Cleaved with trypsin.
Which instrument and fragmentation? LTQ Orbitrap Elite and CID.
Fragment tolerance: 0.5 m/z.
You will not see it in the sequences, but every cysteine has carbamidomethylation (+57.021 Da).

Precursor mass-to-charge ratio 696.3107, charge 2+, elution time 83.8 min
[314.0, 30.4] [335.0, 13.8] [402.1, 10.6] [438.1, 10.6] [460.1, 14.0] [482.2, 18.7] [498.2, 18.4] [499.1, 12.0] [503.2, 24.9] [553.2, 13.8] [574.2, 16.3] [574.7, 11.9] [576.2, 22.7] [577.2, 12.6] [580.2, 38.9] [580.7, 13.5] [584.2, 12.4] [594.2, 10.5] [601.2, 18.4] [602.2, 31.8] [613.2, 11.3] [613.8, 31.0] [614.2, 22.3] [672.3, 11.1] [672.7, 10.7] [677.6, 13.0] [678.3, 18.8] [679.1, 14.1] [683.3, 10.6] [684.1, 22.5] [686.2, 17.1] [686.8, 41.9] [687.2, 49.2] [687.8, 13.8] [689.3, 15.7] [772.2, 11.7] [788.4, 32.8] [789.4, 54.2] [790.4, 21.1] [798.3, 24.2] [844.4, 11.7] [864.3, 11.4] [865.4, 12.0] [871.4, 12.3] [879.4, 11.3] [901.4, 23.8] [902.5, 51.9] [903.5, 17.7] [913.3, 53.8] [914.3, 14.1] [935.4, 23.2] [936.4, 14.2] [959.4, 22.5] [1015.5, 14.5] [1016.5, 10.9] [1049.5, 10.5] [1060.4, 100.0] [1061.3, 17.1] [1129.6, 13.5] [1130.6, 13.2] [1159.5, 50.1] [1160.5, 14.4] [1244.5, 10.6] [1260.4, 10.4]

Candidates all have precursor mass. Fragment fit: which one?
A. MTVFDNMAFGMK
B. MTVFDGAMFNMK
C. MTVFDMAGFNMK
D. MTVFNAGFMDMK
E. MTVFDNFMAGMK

Best fit: A

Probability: 99%
Peak assignments:
  1060.4 y9
  913.3 y8
  1159.5 y10
  687.2 p-H2O^2
  580.2 y10^2
  798.3 y7
  576.2 b5-H2O
  684.1 y6
  482.2 y4
  1061.3 y9 M+1
  1160.5 y10 M+1
  914.3 y8 M+1
  553.2 y5
  335.0 y3
  594.2 b5
  1260.4 y11